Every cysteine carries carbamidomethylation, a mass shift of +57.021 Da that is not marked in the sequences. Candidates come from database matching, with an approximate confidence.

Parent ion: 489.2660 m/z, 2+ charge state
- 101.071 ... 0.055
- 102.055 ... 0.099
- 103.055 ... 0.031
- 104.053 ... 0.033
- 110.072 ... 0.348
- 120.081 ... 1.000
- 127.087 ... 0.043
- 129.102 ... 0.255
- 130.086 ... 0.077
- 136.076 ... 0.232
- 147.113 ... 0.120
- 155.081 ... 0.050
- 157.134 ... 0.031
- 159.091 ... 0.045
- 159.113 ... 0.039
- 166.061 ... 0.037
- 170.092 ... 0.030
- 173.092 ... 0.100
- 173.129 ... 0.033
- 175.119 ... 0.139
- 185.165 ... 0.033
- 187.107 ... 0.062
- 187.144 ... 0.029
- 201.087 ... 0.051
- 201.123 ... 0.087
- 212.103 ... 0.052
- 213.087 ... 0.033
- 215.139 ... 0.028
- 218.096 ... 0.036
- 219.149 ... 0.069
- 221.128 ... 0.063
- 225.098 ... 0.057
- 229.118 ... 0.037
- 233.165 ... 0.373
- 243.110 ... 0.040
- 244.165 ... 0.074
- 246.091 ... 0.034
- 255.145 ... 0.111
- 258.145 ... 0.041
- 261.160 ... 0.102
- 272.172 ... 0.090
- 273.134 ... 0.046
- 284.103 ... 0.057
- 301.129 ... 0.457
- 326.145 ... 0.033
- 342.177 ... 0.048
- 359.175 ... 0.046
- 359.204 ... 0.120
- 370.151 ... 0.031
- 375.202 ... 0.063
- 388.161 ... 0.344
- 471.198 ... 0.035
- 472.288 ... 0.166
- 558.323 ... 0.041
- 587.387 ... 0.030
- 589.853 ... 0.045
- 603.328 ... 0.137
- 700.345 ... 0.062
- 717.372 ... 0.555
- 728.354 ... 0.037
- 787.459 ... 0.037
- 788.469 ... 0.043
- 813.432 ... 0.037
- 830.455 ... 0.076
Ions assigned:
mz,ion
175.119,y1+
272.172,y2+
359.204,y3+
472.288,y4+
603.328,y5+
717.372,y6+
830.455,y7+
261.160,b2+
375.202,b3+
255.145,y2-NH3+
342.177,y3-NH3+
700.345,y6-NH3+
813.432,y7-NH3+
233.165,a2+
173.129,LS-CO internal
201.123,LS internal
218.096,NM-CO internal
246.091,NM internal
359.175,LNM internal
104.053,M immonium
120.081,F immonium
Suggested sequence: FLNMLSPR (99%)
Modified residues: none; Mass error: +1.0 ppm; Matched intensity: 49%; Bond coverage: 7 of 7; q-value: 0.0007; Precursor neutral mass: 976.517 Da

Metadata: The protein sample was treated with trypsin for digestion. The instrument in this experiment was Q Exactive HF-X.